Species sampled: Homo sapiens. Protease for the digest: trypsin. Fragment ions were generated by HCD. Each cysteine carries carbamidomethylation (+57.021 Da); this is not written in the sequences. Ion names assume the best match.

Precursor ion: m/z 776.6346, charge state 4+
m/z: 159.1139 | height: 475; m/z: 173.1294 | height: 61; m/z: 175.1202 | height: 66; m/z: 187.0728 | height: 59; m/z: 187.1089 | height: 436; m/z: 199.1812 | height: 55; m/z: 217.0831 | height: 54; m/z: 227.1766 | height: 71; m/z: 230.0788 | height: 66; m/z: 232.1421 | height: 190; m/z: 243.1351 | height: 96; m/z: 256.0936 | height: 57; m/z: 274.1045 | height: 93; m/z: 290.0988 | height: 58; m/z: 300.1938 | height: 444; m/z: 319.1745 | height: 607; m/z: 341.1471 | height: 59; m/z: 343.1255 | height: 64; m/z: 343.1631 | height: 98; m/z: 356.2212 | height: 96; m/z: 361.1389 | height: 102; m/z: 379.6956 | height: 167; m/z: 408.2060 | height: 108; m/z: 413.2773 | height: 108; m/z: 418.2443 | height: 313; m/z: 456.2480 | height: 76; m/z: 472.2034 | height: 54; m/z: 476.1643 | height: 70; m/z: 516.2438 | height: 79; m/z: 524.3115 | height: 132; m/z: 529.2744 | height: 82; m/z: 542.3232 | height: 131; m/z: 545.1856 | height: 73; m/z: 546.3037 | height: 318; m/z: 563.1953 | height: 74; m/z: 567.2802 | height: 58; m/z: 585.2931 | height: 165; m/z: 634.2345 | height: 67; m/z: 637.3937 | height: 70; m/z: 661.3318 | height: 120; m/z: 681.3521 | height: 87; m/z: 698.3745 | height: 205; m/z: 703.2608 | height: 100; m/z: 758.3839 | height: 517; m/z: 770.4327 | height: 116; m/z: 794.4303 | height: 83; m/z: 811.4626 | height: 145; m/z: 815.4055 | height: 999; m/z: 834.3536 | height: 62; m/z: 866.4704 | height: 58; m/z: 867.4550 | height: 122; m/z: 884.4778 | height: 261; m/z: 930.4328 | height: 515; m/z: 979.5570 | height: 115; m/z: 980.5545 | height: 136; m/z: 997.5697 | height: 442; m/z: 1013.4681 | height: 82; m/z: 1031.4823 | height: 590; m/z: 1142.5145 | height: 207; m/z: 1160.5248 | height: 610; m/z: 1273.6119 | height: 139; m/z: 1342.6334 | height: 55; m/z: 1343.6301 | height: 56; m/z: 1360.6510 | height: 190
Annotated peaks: 175.12: y1+ +R | 232.14: y2+ +G | 319.17: y3+ +S | 418.24: y4+ +V | 546.30: y5+ +Q | 661.33: y6+ +D | 758.38: y7+ +P | 379.70: y7++ | 815.41: y8+ +G | 408.21: y8++ | 930.43: y9+ +D | 1031.48: y10+ +T | 516.24: y10++ | 1160.52: y11+ +E | 1273.61: y12+ +I | 1360.65: y13+ +S | 187.11: b2+ +SV | 300.19: b3+ +L | 413.28: b4+ +L | 542.32: b5+ +E | 770.43: b7+ +LD | 884.48: b8+ +N | 997.57: b9+ +I | 529.27: y5-NH3+ | 1013.47: y10-H2O+ | 1142.51: y11-H2O+ | 1342.63: y13-H2O+ | 524.31: b5-H2O+ | 637.39: b6-H2O+ | 866.47: b8-H2O+ | 867.46: b8-NH3+ | 979.56: b9-H2O+ | 159.11: a2+ | 187.07: int. GE | 199.18: int. LL-CO | 217.08: int. ES | 227.18: int. LL | 230.08: int. DN | 243.14: int. LE | 256.09: int. SGE-H2O | 274.10: int. SGE | 290.10: int. SSD | 341.15: int. PDQ | 343.16: int. LDN | 356.22: int. LLE | 361.14: int. ASSD | 456.25: int. LDNI | 472.20: int. ELDN | 980.55: b9-H2O+ isotope | 1343.63: y13-H2O+ isotope
Peptide candidates:
1. SVLLELDNIIASSDSGESIETDGPDQVSGR, probability 0.99
Molecular formula: C128H211N35O54 | Theoretical neutral mass: 3102.4841 Da | Mass error: +8.1 ppm | Explained intensity: 89% | Protein: Pleckstrin homology domain-containing family S member 1 (PLEKHS1, Q5SXH7) | Organism: Homo sapiens | Observed mass: 3102.509 Da